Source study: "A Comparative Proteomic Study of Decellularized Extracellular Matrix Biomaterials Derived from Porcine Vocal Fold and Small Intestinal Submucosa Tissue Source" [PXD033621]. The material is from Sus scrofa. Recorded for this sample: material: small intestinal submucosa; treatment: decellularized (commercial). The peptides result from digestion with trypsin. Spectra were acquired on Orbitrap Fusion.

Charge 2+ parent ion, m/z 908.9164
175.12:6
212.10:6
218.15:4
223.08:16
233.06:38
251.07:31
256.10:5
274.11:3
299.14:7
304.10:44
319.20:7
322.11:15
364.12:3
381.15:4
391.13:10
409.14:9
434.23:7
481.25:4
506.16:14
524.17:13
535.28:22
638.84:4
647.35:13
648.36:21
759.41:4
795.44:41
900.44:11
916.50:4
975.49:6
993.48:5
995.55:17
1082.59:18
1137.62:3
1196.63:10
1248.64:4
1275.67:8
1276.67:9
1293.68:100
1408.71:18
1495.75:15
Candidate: M[Dioxidation]SASDPNSSIFLTDTAK - 90%
Chemical formula: C75H121N19O31S
Calculated mass: 1815.8197 Da
Precursor mass error: -0.8 ppm
Intensity explained: 91%
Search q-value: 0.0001
Neutral mass: 1815.818 Da
Stretches of unproven order: M1-S2, S9-I10, A16-K17
Peak annotations:
| m/z | ion |
|---|---|
| 1293.68 | y12+ |
| 304.10 | b3-H2O+ |
| 795.44 | y7+ |
| 233.06 | b2-H2O+ |
| 251.07 | b2+ |
| 535.28 | y5+ |
| 648.36 | y6+ |
| 1082.59 | y10+ |
| 1408.71 | y13+ |
| 995.55 | y9+ |
| 223.08 | a2+ |
| 322.11 | b3+ |
| 1495.75 | y14+ |
| 506.16 | b5-H2O+ |
| 524.17 | b5+ |
| 647.35 | y12++ |
| 391.13 | b4-H2O+ |
| 1196.63 | y11+ |
| 409.14 | b4+ |
| 1276.67 | y12-NH3+ |
| 1275.67 | y12-H2O+ |
| 434.23 | y4+ |
| 299.14 | internal-PNS |
| 319.20 | y3+ |
| 212.10 | internal-PN |
| 256.10 | internal-ASD-H2O |
| 638.84 | y12-NH3++ |
| 218.15 | y2+ |
| 381.15 | a4+ |
| 274.11 | internal-ASD |